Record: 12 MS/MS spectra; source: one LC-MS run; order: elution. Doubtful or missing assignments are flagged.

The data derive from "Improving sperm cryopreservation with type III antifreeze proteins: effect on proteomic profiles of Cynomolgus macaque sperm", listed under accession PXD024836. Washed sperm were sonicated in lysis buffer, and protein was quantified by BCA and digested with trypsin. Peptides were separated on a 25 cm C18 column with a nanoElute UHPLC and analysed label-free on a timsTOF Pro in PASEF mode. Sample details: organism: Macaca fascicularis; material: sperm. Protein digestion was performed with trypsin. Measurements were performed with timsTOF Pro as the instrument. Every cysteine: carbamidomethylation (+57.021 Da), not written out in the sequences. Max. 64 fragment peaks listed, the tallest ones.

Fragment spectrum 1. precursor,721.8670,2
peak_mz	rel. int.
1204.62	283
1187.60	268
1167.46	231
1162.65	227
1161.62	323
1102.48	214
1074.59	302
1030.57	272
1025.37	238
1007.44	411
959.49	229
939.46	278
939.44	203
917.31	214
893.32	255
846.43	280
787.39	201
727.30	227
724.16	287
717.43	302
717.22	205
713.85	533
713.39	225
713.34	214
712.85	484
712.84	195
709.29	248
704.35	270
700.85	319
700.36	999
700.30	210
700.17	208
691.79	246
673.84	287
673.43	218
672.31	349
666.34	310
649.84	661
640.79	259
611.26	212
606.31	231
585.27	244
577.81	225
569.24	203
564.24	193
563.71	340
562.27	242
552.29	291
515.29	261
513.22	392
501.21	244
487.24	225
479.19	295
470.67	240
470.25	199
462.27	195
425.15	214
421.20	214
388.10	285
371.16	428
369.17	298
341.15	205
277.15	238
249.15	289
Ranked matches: unassigned

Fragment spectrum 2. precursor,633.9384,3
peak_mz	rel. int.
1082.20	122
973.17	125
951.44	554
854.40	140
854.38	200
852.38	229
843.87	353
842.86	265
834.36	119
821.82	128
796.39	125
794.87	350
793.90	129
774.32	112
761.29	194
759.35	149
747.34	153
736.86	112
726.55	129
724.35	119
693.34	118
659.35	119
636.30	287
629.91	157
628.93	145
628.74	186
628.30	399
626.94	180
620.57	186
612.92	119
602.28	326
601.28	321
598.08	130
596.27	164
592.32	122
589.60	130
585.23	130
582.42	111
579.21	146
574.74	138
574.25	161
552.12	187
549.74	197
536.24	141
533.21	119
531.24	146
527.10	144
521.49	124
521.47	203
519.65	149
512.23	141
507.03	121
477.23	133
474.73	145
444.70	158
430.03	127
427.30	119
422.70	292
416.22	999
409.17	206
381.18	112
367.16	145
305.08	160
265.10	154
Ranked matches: {"SQDSRPPT[Phospho]PPEPDPGSR": "leaning, 80%"}
Annotated peaks: 367.16 (internal-PDPG); 416.22 (y4); 474.73 (b9-H3PO4^2); 531.24 (y5); 574.25 (b5); 601.28 (precursor-H3PO4^3); 628.30 (y6); 636.30 (b12-H3PO4^2); 842.86 (y15^2); 854.40 (y8); 951.44 (y9)

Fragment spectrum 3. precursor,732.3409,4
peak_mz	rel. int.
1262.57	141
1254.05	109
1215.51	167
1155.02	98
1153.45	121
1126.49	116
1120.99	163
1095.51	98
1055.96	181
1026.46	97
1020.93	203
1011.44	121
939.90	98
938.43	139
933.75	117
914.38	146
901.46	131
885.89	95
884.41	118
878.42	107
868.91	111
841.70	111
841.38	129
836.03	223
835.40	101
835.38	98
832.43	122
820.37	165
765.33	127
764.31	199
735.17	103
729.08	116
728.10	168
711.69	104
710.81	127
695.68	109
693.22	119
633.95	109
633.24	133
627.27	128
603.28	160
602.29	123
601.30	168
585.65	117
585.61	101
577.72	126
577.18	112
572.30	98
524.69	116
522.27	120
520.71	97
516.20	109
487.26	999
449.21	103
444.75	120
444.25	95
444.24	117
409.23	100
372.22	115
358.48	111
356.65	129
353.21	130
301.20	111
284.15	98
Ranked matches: {"IYKPVSQAGSQQSSHLSVDDS[Dehydrated]ENPSQR": "doubtful, 15%", "IYKPVSQAGSQQSSHLSVDD[Dehydrated]SENPSQR": "doubtful, 15%", "IYKPVSQAGSQQSSHLSVDDSE[Dehydrated]NPSQR": "doubtful, 10%"}
Annotated peaks, assuming the first: 444.25 (b8^2); 487.26 (y4); 601.30 (y5); 728.10 (precursor-NH3^4); 820.37 (y15^2); 841.38 (y24^3); 914.38 (y8); 938.43 (y26^3); 939.90 (y17-NH3^2); 1011.44 (y19-H2O^2); 1055.96 (y20^2); 1155.02 (b22-NH3^2); 1215.51 (y11)

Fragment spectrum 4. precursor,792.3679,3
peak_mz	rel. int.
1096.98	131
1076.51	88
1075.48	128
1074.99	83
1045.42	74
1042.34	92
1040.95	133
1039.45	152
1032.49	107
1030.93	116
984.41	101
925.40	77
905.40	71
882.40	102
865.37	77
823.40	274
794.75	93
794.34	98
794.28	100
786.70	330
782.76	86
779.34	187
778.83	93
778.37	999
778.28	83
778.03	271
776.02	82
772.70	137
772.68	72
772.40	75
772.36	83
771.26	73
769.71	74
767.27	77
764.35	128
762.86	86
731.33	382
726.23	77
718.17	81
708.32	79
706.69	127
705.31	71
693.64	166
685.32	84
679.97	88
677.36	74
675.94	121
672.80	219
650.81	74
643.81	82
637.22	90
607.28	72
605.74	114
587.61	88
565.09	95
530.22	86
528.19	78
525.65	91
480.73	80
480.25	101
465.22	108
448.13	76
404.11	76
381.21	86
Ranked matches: {"ALLNNSHYYHMAHGK[Carbamyl]DFASR": "doubtful, 35%"}
Annotated peaks: 480.25 (y4); 480.73 (y8^2); 607.28 (b10^2); 672.80 (b11^2); 708.32 (b12^2); 786.70 (precursor-NH3^3); 823.40 (y7); 882.40 (b15-NH3^2); 925.40 (y15^2); 1030.93 (y17-NH3^2); 1039.45 (y17^2); 1076.51 (b9)

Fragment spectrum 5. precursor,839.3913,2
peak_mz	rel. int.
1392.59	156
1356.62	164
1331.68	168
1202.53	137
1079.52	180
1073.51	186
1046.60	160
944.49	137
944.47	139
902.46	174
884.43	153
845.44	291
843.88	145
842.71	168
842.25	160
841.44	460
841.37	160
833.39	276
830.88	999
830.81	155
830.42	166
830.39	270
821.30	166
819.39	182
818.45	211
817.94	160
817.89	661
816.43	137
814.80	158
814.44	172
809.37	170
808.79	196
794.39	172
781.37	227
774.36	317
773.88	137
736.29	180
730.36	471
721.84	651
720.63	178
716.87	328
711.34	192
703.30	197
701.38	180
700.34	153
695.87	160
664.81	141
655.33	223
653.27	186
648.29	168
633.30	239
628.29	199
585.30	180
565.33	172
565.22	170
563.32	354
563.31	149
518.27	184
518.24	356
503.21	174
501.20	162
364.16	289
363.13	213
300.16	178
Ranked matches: {"NMQKSM[Oxidation]QNHAAVFR": "doubtful, 15%", "NM[Oxidation]QKSMQNHAAVFR": "doubtful, 10%"}
Annotated peaks, assuming the first: 563.32 (y5); 716.87 (y12^2); 814.44 (y7); 830.39 (precursor-H2O^2); 830.88 (precursor-NH3^2); 1356.62 (b12)

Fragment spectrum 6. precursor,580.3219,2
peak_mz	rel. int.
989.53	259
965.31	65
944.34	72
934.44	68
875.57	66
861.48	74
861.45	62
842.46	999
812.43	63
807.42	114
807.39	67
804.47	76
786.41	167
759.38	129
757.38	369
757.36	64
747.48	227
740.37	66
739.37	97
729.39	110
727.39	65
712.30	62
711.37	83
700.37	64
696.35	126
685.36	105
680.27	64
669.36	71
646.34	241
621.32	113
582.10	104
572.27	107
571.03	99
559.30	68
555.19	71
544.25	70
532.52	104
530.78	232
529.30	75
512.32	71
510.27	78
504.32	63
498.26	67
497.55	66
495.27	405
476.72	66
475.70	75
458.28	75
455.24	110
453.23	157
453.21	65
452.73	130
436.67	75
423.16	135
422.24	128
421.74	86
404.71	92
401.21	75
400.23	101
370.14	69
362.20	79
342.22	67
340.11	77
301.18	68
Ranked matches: {"VAFIT[Dehydrated]GGGTGLGK": "fairly confident, 90%"}
Mods: dehydration on T5
Theoretical neutral mass: 1158.6397 Da
Annotated peaks: 421.74 (y10^2); 495.27 (y11^2); 530.78 (y12^2); 646.34 (y8); 685.36 (b8); 711.37 (y9-H2O); 729.39 (y9); 786.41 (b9); 842.46 (y10); 989.53 (y11)

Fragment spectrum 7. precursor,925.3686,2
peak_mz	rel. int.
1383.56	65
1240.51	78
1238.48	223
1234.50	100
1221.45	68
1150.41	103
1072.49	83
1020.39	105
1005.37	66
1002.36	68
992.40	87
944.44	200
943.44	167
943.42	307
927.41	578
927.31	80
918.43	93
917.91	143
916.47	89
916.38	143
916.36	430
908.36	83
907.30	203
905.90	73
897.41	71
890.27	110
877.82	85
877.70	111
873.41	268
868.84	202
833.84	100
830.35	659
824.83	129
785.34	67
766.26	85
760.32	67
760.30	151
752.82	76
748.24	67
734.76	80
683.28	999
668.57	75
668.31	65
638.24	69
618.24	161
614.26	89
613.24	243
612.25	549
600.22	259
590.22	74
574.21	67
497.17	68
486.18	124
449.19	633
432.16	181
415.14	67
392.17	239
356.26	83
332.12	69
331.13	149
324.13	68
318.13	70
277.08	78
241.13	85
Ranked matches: {"NSETGECELFAYGGCR": "confident, 99%"}
Mods: only the fixed ones
Theoretical neutral mass: 1848.7407 Da
Termini: one end was not made by the enzyme
Annotated peaks: 331.13 (b3); 392.17 (y3); 415.14 (b4-NH3); 432.16 (b4); 449.19 (y4); 600.22 (b6-H2O); 612.25 (y5); 618.24 (b6); 683.28 (y6); 760.32 (y13^2); 824.83 (y14^2); 830.35 (y7); 890.27 (b8-NH3); 907.30 (b8); 916.38 (precursor-H2O^2); 943.44 (y8); 1002.36 (b9-H2O); 1020.39 (b9); 1072.49 (y9); 1150.41 (b10-NH3); 1221.45 (b11-NH3); 1238.48 (b11); 1383.56 (b12-H2O)

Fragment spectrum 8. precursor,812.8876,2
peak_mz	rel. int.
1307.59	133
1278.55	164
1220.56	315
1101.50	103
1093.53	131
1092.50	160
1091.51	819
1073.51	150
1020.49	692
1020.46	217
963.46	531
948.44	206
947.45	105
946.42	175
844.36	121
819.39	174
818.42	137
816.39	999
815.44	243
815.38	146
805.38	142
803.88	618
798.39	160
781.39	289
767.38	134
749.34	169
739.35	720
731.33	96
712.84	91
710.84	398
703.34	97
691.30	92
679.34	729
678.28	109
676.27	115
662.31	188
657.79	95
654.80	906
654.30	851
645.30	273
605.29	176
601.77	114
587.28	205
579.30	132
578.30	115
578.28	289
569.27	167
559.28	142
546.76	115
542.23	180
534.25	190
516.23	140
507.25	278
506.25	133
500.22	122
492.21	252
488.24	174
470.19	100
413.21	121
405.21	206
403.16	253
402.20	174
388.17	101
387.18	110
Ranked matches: {"FGLSEAGFHTACVTK": "confident, 99%"}
Mods: only the fixed ones
Theoretical neutral mass: 1623.7715 Da
Termini: one end was not made by the enzyme
Annotated peaks: 387.18 (internal-GLSE); 405.21 (b4); 506.25 (a5); 507.25 (y4); 516.23 (b5-H2O); 534.25 (b5); 578.28 (y5); 587.28 (b6-H2O); 601.77 (y11-H2O^2); 605.29 (b6); 645.30 (y12-H2O^2); 654.30 (y12^2); 654.80 (y12^2 M+1); 662.31 (b7); 679.34 (y6); 710.84 (y13^2); 739.35 (y14^2); 798.39 (y7-H2O); 803.88 (precursor-H2O^2); 816.39 (y7); 946.42 (b9); 963.46 (y8); 1020.49 (y9); 1073.51 (y10-H2O); 1091.51 (y10); 1220.56 (y11); 1278.55 (b12); 1307.59 (y12)

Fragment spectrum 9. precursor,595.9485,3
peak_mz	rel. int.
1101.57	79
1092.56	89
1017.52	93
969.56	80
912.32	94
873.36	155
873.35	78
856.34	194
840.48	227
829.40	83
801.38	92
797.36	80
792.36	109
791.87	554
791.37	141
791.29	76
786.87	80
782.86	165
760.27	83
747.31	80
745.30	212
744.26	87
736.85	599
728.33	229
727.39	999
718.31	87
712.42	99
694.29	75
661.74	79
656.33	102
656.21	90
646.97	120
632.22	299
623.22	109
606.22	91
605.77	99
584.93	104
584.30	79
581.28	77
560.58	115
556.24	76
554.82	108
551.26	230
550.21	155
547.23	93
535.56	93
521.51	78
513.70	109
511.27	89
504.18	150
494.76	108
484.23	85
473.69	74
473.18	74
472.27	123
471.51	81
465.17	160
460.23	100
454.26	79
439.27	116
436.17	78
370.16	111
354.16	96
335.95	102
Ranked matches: no confident match

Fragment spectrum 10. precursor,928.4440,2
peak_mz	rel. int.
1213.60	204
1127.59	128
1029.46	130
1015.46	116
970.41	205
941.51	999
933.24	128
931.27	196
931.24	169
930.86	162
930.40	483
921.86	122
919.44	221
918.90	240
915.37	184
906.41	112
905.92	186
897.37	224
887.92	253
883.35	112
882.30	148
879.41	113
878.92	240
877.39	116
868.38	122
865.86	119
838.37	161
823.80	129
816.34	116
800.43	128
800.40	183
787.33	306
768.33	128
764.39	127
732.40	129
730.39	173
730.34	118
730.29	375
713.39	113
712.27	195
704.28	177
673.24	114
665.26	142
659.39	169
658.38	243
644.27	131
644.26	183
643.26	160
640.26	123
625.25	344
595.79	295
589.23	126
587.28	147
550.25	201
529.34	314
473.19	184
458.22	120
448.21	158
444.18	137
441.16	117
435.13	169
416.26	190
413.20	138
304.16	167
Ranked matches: {"Q[Deamidated]QAEGQSGQPWELALGR": "tentative, 55%", "QQ[Deamidated]AEGQSGQPWELALGR": "tentative, 40%"}
Annotated peaks, assuming the first: 416.26 (y4); 441.16 (b4-NH3); 529.34 (y5); 625.25 (b6-H2O); 643.26 (b6); 658.38 (y6); 712.27 (b7-H2O); 730.29 (b7); 764.39 (y14^2); 787.33 (b8); 897.37 (b9-H2O); 915.37 (b9); 919.44 (precursor-H2O^2); 941.51 (y8); 1213.60 (y11)

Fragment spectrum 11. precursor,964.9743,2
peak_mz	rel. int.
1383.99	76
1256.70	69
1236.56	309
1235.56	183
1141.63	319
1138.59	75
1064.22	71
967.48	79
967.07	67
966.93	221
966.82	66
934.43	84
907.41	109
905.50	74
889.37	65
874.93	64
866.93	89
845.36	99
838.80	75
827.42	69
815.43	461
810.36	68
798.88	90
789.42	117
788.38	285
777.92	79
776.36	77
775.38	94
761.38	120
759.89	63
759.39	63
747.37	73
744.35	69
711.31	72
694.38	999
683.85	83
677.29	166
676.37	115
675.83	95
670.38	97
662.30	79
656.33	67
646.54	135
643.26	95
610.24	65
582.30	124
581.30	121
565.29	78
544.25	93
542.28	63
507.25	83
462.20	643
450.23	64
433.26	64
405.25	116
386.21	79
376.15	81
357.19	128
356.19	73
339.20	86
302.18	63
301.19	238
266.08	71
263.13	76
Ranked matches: {"GGIQPQIPGGYALSQPVSC": "fairly confident, 85%"}
Mods: only the fixed ones
Theoretical neutral mass: 1927.9462 Da
Termini: one end was not made by the enzyme
Annotated peaks: 266.08 (y2); 339.20 (internal-IQP); 356.19 (b4); 462.20 (y4); 581.30 (b6); 676.37 (b7-H2O); 677.29 (y6); 694.38 (b7); 905.50 (b10); 1235.56 (y12)

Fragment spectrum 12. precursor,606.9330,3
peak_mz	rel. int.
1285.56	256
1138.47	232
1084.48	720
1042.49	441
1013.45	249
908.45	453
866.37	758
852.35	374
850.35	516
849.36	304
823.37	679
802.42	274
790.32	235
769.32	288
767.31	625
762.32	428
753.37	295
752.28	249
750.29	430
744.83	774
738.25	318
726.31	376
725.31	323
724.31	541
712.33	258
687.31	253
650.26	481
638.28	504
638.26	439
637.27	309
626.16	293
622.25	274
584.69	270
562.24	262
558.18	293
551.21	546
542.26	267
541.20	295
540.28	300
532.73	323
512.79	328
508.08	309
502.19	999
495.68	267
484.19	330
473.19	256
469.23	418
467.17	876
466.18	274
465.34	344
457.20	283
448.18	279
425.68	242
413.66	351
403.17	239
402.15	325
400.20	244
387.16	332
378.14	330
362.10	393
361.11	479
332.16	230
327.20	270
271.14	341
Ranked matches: {"GVMDNFAAFVEK[Carbamyl]CCK": "fairly confident, 90%"}
Mods: carbamylation on K12
Theoretical neutral mass: 1817.7899 Da
Annotated peaks: 403.17 (b4); 448.18 (internal-DNFA); 467.17 (y3); 638.28 (y4); 750.29 (y5-NH3); 767.31 (y5); 849.36 (y6-NH3); 866.37 (y6); 1013.45 (y7); 1084.48 (y8); 1285.56 (y10-NH3)